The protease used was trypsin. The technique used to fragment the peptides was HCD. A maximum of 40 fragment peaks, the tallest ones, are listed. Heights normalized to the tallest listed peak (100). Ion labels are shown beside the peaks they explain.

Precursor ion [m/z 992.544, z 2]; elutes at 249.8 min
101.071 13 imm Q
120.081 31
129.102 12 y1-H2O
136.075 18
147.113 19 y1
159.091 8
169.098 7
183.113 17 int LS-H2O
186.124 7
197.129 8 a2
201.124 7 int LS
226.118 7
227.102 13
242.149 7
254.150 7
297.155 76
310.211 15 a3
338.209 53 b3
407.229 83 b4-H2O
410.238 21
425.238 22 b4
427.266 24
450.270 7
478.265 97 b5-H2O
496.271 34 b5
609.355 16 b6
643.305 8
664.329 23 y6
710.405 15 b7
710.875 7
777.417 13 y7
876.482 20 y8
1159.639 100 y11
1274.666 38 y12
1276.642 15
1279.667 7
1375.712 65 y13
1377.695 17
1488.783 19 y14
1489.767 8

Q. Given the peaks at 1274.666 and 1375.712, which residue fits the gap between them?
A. Subtraction gives 101.046, which matches the residue mass of threonine (T) (101.048).

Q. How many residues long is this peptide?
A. Peptide length = 19 residues.

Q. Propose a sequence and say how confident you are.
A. (-17.03)-QLLSALTDPSVVIMADSLK
Reliability: 99%

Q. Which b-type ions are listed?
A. b3, b4, b5, b6 and b7.

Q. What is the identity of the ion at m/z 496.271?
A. At m/z 496.271 the ion is b5, which denotes the first 5 residues (QLLSA), charge 1+.

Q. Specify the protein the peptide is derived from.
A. Oxysterol-binding protein-related protein 5 (OSBPL5, Q9H0X9), residues 116 to 134.